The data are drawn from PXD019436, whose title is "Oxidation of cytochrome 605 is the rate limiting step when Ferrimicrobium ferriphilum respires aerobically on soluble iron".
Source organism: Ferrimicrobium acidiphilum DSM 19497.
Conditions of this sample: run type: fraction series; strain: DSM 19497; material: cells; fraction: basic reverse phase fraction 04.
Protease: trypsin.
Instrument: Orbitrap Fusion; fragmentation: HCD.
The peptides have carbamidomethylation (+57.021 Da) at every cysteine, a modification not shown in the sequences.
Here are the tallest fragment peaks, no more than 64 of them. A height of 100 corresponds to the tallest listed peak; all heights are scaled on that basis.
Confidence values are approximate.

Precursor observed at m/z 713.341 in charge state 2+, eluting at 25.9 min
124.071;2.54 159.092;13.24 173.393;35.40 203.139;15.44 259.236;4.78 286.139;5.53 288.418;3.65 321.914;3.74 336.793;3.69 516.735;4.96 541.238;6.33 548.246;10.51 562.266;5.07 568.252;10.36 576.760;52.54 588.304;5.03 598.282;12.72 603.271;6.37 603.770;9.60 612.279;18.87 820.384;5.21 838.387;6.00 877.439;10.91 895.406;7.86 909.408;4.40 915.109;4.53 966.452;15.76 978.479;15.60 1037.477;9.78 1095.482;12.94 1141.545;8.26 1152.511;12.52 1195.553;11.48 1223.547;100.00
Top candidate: WAAAHQ[+0.9840]TAQEGAIA (confidence 65%) / other (confidence 35%)
Neutral mass: 1424.667 Da
Identified fragments:
1223.547 b12
576.760 b11 2+
612.279 b12 2+
966.452 b9
203.139 y2
159.092 imm. W
1095.482 b10
1152.511 b11
1195.553 a12
548.246 b10 2+
568.252 b11-NH3 2+
603.770 b12-NH3 2+
603.271 b12-H2O 2+
838.387 b8
820.384 b8-H2O
588.304 y6